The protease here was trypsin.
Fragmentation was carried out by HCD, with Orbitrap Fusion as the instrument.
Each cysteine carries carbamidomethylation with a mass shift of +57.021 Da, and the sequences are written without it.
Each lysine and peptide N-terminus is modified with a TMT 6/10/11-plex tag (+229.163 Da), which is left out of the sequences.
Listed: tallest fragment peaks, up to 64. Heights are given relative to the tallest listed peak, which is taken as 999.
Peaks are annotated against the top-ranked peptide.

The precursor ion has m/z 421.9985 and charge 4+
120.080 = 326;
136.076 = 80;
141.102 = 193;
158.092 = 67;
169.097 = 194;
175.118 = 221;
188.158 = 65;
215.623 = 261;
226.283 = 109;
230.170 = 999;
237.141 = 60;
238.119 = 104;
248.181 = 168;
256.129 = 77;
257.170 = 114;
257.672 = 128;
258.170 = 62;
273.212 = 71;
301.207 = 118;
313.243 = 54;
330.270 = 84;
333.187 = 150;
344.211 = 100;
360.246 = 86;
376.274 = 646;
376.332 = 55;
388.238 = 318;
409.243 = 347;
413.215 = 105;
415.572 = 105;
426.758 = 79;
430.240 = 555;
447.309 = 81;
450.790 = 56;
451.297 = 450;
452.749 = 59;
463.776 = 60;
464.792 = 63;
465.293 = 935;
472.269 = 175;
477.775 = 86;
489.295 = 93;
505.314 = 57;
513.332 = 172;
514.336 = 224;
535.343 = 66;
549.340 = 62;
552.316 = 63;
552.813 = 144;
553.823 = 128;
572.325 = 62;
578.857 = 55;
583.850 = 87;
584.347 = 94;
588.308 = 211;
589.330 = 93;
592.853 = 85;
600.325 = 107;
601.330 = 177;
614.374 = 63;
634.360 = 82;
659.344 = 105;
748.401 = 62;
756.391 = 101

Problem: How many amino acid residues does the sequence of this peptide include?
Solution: 13 residues.

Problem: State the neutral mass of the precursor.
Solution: The neutral mass is 1683.965 Da, from (m/z − 1.00728) × 4.

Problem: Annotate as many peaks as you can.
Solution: y1 (175.118), y3 (333.187), y4 (430.240), y4++ (215.623), y6 (588.308), y7 (659.344), y8 (756.391), b1 (301.207), b2 (388.238), b4 (572.325), b5++ (465.293), b7++ (549.340), b8++ (592.853), y1-NH3 (158.092), y4-NH3 (413.215), b8-H2O++ (583.850), a1 (273.212), a2 (360.246), internal PAS-H2O (238.119), internal PAS (256.129), intact tag (230.170), b8-H2O++ M+1 (584.347)

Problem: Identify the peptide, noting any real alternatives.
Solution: ASPSKPASAPASR - 0.99

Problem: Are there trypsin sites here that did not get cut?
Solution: None were missed.

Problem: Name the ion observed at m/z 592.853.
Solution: The peak at m/z 592.853 belongs to b8++, i.e. the first 8 residues (ASPSKPAS), charge 2+.

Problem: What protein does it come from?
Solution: Microtubule-associated protein 4 (MAP4, P27816), residues 786 to 798.